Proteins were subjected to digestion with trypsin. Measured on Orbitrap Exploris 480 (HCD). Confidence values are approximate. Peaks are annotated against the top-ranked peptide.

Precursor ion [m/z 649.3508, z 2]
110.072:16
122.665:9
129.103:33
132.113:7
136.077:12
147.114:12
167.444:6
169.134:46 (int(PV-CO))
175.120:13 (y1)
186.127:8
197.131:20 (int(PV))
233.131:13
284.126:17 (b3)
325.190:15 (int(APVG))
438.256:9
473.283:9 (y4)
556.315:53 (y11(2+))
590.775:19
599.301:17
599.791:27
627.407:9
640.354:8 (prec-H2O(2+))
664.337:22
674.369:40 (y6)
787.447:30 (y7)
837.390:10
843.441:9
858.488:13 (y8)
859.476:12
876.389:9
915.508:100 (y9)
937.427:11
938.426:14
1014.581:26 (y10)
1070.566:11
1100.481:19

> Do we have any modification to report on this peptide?
No, none to report.

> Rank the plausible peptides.
  DAPVGALSNGQLR [99%]

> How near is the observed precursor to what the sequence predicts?
+6.5 ppm, based on a calculated m/z of 649.3466.

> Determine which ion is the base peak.
m/z 915.508 corresponds to y9, i.e. the last 9 residues (GALSNGQLR), charge 1+.

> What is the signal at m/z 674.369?
m/z 674.369 represents y6, namely the last 6 residues (SNGQLR), charge 1+.